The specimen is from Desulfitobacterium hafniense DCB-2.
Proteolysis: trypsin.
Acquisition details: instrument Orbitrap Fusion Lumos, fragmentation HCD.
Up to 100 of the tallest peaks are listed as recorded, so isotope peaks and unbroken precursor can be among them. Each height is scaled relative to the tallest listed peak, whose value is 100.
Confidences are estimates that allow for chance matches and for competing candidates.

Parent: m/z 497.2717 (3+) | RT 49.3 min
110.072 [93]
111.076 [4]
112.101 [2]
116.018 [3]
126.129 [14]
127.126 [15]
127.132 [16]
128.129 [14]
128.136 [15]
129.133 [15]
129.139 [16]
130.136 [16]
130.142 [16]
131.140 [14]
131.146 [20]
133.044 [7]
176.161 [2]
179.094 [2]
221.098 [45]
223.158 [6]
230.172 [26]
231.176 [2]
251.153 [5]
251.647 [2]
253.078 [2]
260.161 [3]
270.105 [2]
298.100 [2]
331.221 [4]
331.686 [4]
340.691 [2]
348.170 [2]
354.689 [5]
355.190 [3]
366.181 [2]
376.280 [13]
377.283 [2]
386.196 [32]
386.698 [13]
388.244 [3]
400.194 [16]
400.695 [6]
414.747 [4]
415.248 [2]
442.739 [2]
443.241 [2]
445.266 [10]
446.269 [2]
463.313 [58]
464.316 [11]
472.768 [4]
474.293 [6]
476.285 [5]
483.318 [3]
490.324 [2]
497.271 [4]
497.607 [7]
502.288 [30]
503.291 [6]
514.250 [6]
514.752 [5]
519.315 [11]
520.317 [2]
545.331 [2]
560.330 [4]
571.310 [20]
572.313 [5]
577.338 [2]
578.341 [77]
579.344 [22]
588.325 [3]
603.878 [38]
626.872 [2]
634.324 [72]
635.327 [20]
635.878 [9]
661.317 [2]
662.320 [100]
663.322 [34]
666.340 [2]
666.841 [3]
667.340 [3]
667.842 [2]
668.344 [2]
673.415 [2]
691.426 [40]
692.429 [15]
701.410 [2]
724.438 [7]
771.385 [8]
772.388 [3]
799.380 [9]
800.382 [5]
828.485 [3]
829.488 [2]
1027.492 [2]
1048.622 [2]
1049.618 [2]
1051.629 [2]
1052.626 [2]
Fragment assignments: 376.28 [y1 +K[+229.1629]], 463.31 [y2 +S], 578.34 [y3 +D], 691.43 [y4 +L], 828.49 [y5 +H], 414.75 [y5++], 331.22 [b1 +[+229.1629]-T], 388.24 [b2 +G], 445.27 [b3 +G], 502.29 [b4 +G], 662.32 [b5 +C[+57.0215]], 799.38 [b6 +H], 400.19 [b6++], 1027.49 [b8 +LD], 514.25 [b8++], 223.16 [y2-H2O++], 560.33 [y3-H2O], 673.42 [y4-H2O], 474.29 [a4], 634.32 [a5], 771.39 [a6], 497.27 [parent+++], 251.15 [internal HL], 270.11 [internal C[+57.0215]H-CO], 298.10 [internal C[+57.0215]H], 366.18 [internal HLD], 110.07 [imm(H)], 133.04 [imm(C(cam))], 230.17 [intact tag], 126.13 [tag reporter], 127.13 [tag reporter], 127.13 [tag reporter], 128.13 [tag reporter], 128.14 [tag reporter], 129.13 [tag reporter], 129.14 [tag reporter], 130.14 [tag reporter], 130.14 [tag reporter], 131.14 [tag reporter], 131.15 [tag reporter], 111.08 [imm(H) iso1], 231.18 [intact tag iso1], 377.28 [y1 iso1], 400.70 [b6++ iso1], 415.25 [y5++ iso1], 446.27 [b3 iso1], 464.32 [y2 iso1], 497.61 [parent+++ iso1], 503.29 [b4 iso1], 514.75 [b8++ iso1], 579.34 [y3 iso1], 635.33 [a5 iso1], 663.32 [b5 iso1], 692.43 [y4 iso1], 772.39 [a6 iso1], 800.38 [b6 iso1], 829.49 [y5 iso1]
Sequence: [+229.1629]-TGGGC[+57.0215]HLDSK[+229.1629] (prob. 0.99)
Molecular formula: C56[13C]8H106N16[15N]2O20S
Precursor mass error: +11.5 ppm
Backbone bonds with an ion: 9 of 9
Neutral mass: 1488.793 Da
Cleavage: one end was not made by the enzyme
Order not shown by the fragments: none